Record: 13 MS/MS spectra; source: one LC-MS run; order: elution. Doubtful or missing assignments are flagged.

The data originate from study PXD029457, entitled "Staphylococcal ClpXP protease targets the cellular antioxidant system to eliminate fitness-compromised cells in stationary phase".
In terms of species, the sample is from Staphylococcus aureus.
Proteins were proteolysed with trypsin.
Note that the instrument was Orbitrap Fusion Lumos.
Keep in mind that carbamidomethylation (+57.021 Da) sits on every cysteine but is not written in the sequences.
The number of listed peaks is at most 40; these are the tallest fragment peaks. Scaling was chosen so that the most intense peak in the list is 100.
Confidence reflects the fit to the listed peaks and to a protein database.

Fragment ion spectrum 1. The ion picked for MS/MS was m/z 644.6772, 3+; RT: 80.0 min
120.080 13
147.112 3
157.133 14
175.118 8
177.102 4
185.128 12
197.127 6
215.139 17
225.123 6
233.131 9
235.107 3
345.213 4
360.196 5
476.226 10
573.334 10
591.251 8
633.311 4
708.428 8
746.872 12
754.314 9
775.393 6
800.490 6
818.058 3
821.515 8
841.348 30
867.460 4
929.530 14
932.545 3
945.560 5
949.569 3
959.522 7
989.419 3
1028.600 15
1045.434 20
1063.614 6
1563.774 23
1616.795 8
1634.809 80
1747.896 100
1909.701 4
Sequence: no confident match

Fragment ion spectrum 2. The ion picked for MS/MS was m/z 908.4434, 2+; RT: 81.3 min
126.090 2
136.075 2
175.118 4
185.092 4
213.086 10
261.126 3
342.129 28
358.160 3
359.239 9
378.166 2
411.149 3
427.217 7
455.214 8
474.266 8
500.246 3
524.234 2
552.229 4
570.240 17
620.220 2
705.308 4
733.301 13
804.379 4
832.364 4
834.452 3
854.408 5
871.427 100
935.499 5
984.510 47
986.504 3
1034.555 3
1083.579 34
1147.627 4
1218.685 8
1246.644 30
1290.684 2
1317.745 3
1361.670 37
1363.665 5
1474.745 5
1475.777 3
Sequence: PDEIDYVIPANDDAIR [99%]
Mass error: +2.0 ppm
Protein: Small ribosomal subunit protein uS2 (rpsB, P66543)
Ion assignments: 175.118 -> y1; 359.239 -> y3; 474.266 -> y4; 871.427 -> y8; 984.510 -> y9; 1083.579 -> y10; 1246.644 -> y11; 1361.670 -> y12; 1474.745 -> y13; 213.086 -> b2; 342.129 -> b3; 455.214 -> b4; 570.240 -> b5; 733.301 -> b6; 832.364 -> b7; 854.408 -> y8-NH3; 427.217 -> y8-H2O++; 552.229 -> b5-H2O; 185.092 -> a2; 705.308 -> a6; 804.379 -> a7; 358.160 -> internal-DEI; 378.166 -> internal-DYV; 136.075 -> immonium Y

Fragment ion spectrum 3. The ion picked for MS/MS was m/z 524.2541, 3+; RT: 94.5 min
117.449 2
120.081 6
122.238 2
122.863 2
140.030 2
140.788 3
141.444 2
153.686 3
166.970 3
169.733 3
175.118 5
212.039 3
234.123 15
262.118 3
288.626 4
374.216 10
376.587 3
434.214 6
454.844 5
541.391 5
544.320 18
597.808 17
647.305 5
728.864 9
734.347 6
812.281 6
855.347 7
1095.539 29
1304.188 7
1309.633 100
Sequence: NFDVLDEATGLAQR with a sodium ion in place of a proton (+21.982 Da) (unlocalised) [90%]
Protein: Alkyl hydroperoxide reductase C (ahpC, P0A0B5)
Ion assignments: 175.118 -> y1; 374.216 -> y3; 544.320 -> y5; 434.214 -> y8++; 1095.539 -> y10; 597.808 -> y11++; 1309.633 -> y12; 262.118 -> b2; 855.347 -> b7; 234.123 -> a2; 120.081 -> immonium F

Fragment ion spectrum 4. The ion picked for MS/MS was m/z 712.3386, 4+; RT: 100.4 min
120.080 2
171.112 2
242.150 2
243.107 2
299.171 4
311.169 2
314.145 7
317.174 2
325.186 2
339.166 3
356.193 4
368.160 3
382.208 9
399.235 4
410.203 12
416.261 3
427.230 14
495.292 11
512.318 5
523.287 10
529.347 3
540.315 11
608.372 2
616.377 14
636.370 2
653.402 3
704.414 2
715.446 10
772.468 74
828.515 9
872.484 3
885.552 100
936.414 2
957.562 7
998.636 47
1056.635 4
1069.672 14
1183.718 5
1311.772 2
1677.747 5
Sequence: IQDSNAQLWLAEFAWHDTSSAHYR [50%]
Ion assignments: 936.414 -> y8; 1677.747 -> y14; 242.150 -> b2; 339.166 -> b3-H2O; 120.080 -> immonium F

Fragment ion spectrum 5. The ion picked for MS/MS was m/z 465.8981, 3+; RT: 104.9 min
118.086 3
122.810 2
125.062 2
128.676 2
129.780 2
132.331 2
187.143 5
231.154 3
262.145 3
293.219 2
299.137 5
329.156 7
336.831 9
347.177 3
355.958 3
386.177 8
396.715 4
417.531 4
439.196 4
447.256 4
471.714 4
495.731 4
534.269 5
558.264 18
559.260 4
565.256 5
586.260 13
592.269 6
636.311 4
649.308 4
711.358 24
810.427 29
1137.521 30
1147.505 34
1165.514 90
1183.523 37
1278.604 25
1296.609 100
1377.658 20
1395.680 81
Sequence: RGDGAESVIIELV plus a calcium ion in place of two protons (+37.947 Da), site not determined [40%]
Ion assignments: 118.086 -> y1; 810.427 -> y7; 329.156 -> b3; 386.177 -> b4; 586.260 -> b6; 1165.514 -> b11; 1278.604 -> b12; 1147.505 -> b11-H2O; 558.264 -> a6; 1137.521 -> a11; 1395.680 -> prec

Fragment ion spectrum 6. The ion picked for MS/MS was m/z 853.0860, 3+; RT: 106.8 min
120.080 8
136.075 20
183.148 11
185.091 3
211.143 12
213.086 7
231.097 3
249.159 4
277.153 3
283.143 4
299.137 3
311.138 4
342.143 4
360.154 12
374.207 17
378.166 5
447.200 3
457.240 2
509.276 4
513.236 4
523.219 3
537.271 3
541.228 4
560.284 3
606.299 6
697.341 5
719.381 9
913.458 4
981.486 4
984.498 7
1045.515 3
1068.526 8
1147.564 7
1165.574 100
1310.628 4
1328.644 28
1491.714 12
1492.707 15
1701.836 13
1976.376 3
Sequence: ETFYITTPIYYPSGNLHIGHAY [99%]
Mass error: +1.4 ppm
Protein: Methionine--tRNA ligase (metG, P67578)
Ion assignments: 447.200 -> y4; 560.284 -> y5; 697.341 -> y6; 981.486 -> y9; 1068.526 -> y10; 1165.574 -> y11; 1328.644 -> y12; 1491.714 -> y13; 1701.836 -> y15; 231.097 -> b2; 378.166 -> b3; 541.228 -> b4; 1147.564 -> y11-H2O; 1310.628 -> y12-H2O; 213.086 -> b2-H2O; 360.154 -> b3-H2O; 523.219 -> b4-H2O; 513.236 -> a4; 183.148 -> internal-PI-CO; 185.091 -> internal-PS; 211.143 -> internal-PI; 249.159 -> internal-YI-CO; 277.153 -> internal-YI; 283.143 -> internal-FY-CO; 311.138 -> internal-FY; 374.207 -> internal-PIY; 537.271 -> internal-PIYY; 606.299 -> internal-PSGNLH; 120.080 -> immonium F; 136.075 -> immonium Y; 1492.707 -> y13 13C

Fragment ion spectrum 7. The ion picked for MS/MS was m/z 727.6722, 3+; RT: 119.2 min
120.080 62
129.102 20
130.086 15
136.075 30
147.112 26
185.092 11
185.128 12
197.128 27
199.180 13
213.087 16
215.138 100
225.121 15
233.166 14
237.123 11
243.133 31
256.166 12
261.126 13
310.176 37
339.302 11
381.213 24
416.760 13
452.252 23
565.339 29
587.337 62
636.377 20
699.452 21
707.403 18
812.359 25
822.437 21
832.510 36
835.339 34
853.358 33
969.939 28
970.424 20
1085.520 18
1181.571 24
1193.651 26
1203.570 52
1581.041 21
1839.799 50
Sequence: EIVSEGTDFPDFDAALAAYK with a sodium ion in place of a proton (+21.982 Da) (unlocalised) [90%]
Protein: Thiol peroxidase (tpx, P66954)
Ion assignments: 147.112 -> y1; 310.176 -> y2; 381.213 -> y3; 452.252 -> y4; 565.339 -> y5; 636.377 -> y6; 707.403 -> y7; 822.437 -> y8; 1181.571 -> y11; 812.359 -> y15++; 1839.799 -> y17; 969.939 -> y18++; 243.133 -> b2; 853.358 -> b8; 129.102 -> y1-H2O; 130.086 -> y1-NH3; 225.121 -> b2-H2O; 835.339 -> b8-H2O; 215.138 -> a2; 185.092 -> internal-PD-CO; 185.128 -> internal-AL; 213.087 -> internal-PD; 256.166 -> internal-AAL; 120.080 -> immonium F; 136.075 -> immonium Y

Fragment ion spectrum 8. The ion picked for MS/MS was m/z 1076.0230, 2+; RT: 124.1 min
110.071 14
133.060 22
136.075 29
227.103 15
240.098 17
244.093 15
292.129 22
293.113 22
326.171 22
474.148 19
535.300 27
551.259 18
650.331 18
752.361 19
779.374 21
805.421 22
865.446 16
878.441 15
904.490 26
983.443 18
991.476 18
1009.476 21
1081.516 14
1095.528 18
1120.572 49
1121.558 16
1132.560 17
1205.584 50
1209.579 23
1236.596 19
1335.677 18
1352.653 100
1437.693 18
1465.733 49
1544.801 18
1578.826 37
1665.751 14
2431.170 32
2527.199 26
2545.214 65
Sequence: N(deam)DQDVLIFGEDVGVNGGVFR [75%]; NDQ(deam)DVLIFGEDVGVNGGVFR [10%]
Too few site-determining ions to place the modification firmly.
Ion assignments, assuming the first: 535.300 -> y5; 805.421 -> y8; 904.490 -> y9; 1205.584 -> y12; 1352.653 -> y13; 1465.733 -> y14; 1578.826 -> y15; 474.148 -> b4

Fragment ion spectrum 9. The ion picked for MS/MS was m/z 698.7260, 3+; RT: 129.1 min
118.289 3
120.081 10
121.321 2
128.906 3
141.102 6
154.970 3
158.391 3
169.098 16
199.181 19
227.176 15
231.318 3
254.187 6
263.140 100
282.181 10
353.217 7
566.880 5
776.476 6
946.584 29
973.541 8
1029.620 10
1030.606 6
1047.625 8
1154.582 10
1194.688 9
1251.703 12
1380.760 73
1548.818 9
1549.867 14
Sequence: IILIGEHAVTFGEPAIAVPF [90%]
Mass error: +0.0 ppm
Ion assignments: 263.140 -> y2; 227.176 -> b2; 776.476 -> b7; 946.584 -> b9; 1047.625 -> b10; 1194.688 -> b11; 1251.703 -> b12; 1380.760 -> b13; 1548.818 -> b15; 1029.620 -> b10-H2O; 199.181 -> a2; 141.102 -> internal-PA-CO; 169.098 -> internal-PA; 282.181 -> internal-PAI; 353.217 -> internal-PAIA; 120.081 -> immonium F

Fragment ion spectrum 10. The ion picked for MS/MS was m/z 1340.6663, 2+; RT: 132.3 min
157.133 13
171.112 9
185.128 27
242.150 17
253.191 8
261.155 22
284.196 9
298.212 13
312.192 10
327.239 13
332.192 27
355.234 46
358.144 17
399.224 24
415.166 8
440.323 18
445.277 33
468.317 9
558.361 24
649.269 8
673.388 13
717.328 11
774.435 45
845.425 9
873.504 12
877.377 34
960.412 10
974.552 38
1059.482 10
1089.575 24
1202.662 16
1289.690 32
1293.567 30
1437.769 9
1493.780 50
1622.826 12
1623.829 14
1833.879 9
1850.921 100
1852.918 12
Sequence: ALLGIDSCPMEGFSLDTVTDILANK [99%]
Mass error: +1.7 ppm
Protein: Putative NAD(P)H nitroreductase SAV2523 (SAV2523, Q99RB2)
Ion assignments: 261.155 -> y2; 332.192 -> y3; 445.277 -> y4; 558.361 -> y5; 673.388 -> y6; 774.435 -> y7; 873.504 -> y8; 974.552 -> y9; 1089.575 -> y10; 1202.662 -> y11; 1289.690 -> y12; 1493.780 -> y14; 1622.826 -> y15; 1850.921 -> y17; 185.128 -> b2; 298.212 -> b3; 355.234 -> b4; 468.317 -> b5; 1833.879 -> y17-NH3; 157.133 -> a2; 327.239 -> a4; 440.323 -> a5; 171.112 -> internal-LG; 284.196 -> internal-LLG; 358.144 -> internal-PME; 399.224 -> internal-LGID; 415.166 -> internal-PMEG; 649.269 -> internal-PMEGFS; 1623.829 -> y15 13C

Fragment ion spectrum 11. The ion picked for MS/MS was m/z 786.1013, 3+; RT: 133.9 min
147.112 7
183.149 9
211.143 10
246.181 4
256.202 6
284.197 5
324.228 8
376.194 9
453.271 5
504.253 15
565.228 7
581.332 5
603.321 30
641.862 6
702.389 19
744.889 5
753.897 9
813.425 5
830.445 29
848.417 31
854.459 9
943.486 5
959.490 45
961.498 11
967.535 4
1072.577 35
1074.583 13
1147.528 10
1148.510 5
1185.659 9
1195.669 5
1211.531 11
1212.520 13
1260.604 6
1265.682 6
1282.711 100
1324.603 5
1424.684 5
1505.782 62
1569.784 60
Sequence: K(ac)ISSFQDILPLLEQVVQSNR [75%]; (ac)-KISSFQDILPLLEQVVQSNR [15%]
Too few site-determining ions to place the modification firmly.
Ion assignments, assuming the first: 376.194 -> y3; 504.253 -> y4; 603.321 -> y5; 702.389 -> y6; 830.445 -> y7; 959.490 -> y8; 1072.577 -> y9; 1185.659 -> y10; 1282.711 -> y11; 641.862 -> y11++; 284.197 -> b2; 848.417 -> b7; 961.498 -> b8; 1074.583 -> b9; 813.425 -> y7-NH3; 1265.682 -> y11-NH3; 943.486 -> b8-H2O; 256.202 -> a2; 183.149 -> internal-LP-CO; 211.143 -> internal-LP; 324.228 -> internal-ILP; 453.271 -> internal-PLLE; 581.332 -> internal-PLLEQ

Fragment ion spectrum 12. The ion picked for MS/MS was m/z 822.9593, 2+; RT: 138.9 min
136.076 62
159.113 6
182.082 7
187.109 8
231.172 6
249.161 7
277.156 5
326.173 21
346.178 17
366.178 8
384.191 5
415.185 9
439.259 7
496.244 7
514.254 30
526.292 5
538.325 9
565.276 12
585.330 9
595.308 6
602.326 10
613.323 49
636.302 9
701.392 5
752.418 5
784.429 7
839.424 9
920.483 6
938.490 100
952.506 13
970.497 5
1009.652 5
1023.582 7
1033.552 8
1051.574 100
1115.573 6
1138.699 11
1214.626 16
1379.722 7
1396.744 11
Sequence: VPTTDVPLDLYLSVL [90%]
Mass error: +1.1 ppm
Ion assignments: 231.172 -> y2; 514.254 -> b5; 613.323 -> b6; 938.490 -> b9; 1051.574 -> b10; 496.244 -> b5-H2O; 595.308 -> b6-H2O; 920.483 -> b9-H2O; 1396.744 -> b13-H2O; 585.330 -> a6; 1023.582 -> a10; 159.113 -> internal-SV-CO; 187.109 -> internal-SV; 249.161 -> internal-LY-CO; 277.156 -> internal-LY; 326.173 -> internal-PLD; 415.185 -> internal-PTTD; 439.259 -> internal-PLDL; 602.326 -> internal-PLDLY; 136.076 -> immonium Y

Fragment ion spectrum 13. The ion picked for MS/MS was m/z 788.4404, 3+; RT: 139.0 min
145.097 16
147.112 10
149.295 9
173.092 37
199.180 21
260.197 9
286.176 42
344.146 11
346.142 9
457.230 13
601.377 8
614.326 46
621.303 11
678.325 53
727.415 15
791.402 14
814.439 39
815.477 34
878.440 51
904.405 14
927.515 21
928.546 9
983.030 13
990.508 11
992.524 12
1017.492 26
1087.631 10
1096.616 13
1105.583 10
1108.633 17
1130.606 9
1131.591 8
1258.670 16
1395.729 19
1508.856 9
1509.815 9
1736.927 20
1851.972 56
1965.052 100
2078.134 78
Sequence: TAIIIDDIIDTAGTITLAAQALK + a sodium ion in place of a proton (+21.982 Da) (site open) [90%]
Protein: Ribose-phosphate pyrophosphokinase (prs, P65236)
Ion assignments: 147.112 -> y1; 260.197 -> y2; 601.377 -> y6; 1395.729 -> y14; 1508.856 -> y15; 1736.927 -> y17; 1851.972 -> y18; 1965.052 -> y19; 983.030 -> y19++; 2078.134 -> y20; 173.092 -> b2; 286.176 -> b3; 1105.583 -> b10; 145.097 -> a2; 344.146 -> internal-IDD; 457.230 -> internal-IIDD